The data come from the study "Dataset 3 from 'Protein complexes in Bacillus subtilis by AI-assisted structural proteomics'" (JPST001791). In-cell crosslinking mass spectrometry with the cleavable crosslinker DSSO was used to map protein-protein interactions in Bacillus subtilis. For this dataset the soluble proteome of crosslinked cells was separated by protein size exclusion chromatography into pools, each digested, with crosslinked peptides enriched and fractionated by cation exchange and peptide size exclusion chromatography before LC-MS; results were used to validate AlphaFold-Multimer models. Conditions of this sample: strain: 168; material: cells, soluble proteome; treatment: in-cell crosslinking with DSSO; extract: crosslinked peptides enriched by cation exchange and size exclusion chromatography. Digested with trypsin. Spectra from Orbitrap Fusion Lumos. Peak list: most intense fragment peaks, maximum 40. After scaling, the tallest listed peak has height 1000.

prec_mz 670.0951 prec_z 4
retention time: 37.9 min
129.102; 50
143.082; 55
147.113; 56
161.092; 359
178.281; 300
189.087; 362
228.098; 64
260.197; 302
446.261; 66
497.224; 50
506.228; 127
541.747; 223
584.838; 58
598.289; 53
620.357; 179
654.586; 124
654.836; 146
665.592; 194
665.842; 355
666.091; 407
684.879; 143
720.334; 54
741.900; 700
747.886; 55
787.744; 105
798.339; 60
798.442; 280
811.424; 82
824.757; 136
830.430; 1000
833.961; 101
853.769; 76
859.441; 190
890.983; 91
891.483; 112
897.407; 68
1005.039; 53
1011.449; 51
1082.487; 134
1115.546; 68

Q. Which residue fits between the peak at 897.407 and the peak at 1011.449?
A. Spacing 114.042 -> asparagine (N), residue mass 114.043.

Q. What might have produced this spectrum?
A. TSGAGSHAEVNALNEALLQRPDADLK
Estimated probability: 99%

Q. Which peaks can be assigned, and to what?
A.
129.102,y1-H2O
147.113,y1
161.092,a2
189.087,b2
228.098,b3-H2O
260.197,y2
446.261,y4
497.224,b11-H2O++
506.228,b11++
541.747,b12++
584.838,y10++
598.289,b13++
620.357,y11++
665.592,precursor-H2O++++
665.842,precursor-NH3++++
666.091,precursor-NH3++++ M+1
684.879,y12++
741.900,y13++
787.744,y22+++
798.339,b9
798.442,y14++
811.424,y23+++
830.430,y24+++
833.961,y15++
859.441,y25+++
890.983,y16++
891.483,y16++ M+1
897.407,b10
1005.039,y18++
1011.449,b11
1082.487,b12

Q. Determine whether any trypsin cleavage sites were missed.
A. No.

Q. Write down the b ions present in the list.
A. b2, b9, b10, b11, b12 and b13.

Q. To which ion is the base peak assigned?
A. m/z 830.430: y24+++, the last 24 residues (GAGSHAEVNALNEALLQRPDADLK), charge 3+.